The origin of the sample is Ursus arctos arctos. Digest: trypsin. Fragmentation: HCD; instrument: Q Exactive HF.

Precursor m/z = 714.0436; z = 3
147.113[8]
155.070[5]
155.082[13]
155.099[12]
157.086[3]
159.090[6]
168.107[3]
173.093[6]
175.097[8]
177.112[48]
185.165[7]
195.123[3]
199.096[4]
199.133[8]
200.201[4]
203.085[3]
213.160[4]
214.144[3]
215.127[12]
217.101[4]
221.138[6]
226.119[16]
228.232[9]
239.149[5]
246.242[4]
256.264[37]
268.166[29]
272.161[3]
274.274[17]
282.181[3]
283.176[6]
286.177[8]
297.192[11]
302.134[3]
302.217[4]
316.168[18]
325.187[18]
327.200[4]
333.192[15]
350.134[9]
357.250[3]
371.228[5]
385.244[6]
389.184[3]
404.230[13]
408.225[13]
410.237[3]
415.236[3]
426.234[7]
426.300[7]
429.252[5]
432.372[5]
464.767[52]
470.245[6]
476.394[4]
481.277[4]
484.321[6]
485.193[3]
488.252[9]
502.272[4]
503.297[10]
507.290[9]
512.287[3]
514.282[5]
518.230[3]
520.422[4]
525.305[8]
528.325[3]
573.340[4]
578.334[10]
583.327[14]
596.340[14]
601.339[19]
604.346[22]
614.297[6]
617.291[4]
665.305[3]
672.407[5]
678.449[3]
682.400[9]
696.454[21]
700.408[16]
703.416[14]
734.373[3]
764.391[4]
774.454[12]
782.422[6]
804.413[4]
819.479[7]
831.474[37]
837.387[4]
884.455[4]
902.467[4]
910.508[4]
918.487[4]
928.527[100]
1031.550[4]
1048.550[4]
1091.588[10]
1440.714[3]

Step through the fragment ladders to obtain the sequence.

Taking the precursor at m/z 714.0436 with its charge of 3+, we get a neutral mass of 2139.109 Da.

y fragments, read from the C-terminus, starting with one water and one proton (19.018):
y1 147.113: +128.095 = K
y2 333.192: +186.079 = W
y3 404.230: +71.038 = A
y4 503.297: +99.067 = V
y5 604.346: +101.049 = T
y6 703.416: +99.070 = V
y7 774.454: +71.038 = A
y8 831.474: +57.020 = G
y9 928.527: +97.053 = P
y10 1091.588: +163.061 = Y
y ion 1440.714: +349.126 = a gap, perhaps W + Y
How far from the last y ion to MH+? 699.40 = an unassigned stretch

Here is the b series, read from the N-terminus and starting from a proton (1.007):
b2 173.093: +172.086 = a gap, perhaps A + T
b3 286.177: +113.084 = L/I
b4 385.244: +99.067 = V
b5 488.252: +103.008 = C
b6 601.339: +113.087 = L/I
b7 700.408: +99.069 = V
b9 902.467: +202.059 = a gap, perhaps A + M, or D + S

b 902.467 plus y 1091.588 differs from the neutral mass plus two protons by 147.07 = F

So far the sequence reads [172.086 Da]LVCLV[202.059 Da]FYPGAVTVAWK, with masses in place of the unread parts. L is written for L/I.

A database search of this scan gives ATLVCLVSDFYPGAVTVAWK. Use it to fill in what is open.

- AT: calculated 172.085, observed 172.086
- SD: calculated 202.059, observed 202.059
Whole peptide: calculated 2139.107 Da, measured 2139.109.

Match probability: 0.99
Marked peaks:
- y_1, 147.113
- y_2, 333.192
- y_3, 404.230
- y_4, 503.297
- y_5, 604.346
- y_6, 703.416
- y_7, 774.454
- y_8, 831.474
- y_9, 928.527
- y_9(2+), 464.767
- y_10, 1091.588
- y_13, 1440.714
- b_2, 173.093
- b_3, 286.177
- b_4, 385.244
- b_5, 488.252
- b_6, 601.339
- b_7, 700.408
- b_9, 902.467
- y_2-NH3, 316.168
- y_9-H2O, 910.508
- b_2-H2O, 155.082
- b_3-H2O, 268.166
- b_5-H2O, 470.245
- b_6-H2O, 583.327
- b_7-H2O, 682.400
- b_9-H2O, 884.455
- a_4, 357.250
- a_6, 573.340
- internal LV-CO, 185.165
- internal VC, 203.085
- internal LV, 213.160
- internal CL, 217.101
- internal PGA, 226.119
- internal AVT, 272.161
- internal VSD, 302.134
- internal PGAV, 325.187
- internal SDF, 350.134
- internal AVTV, 371.228
- internal YPGA, 389.184
- internal VCLV, 415.236
- internal PGAVT, 426.234
- internal LVCL, 429.252
- internal PGAVTV, 525.305
- W immonium, 159.090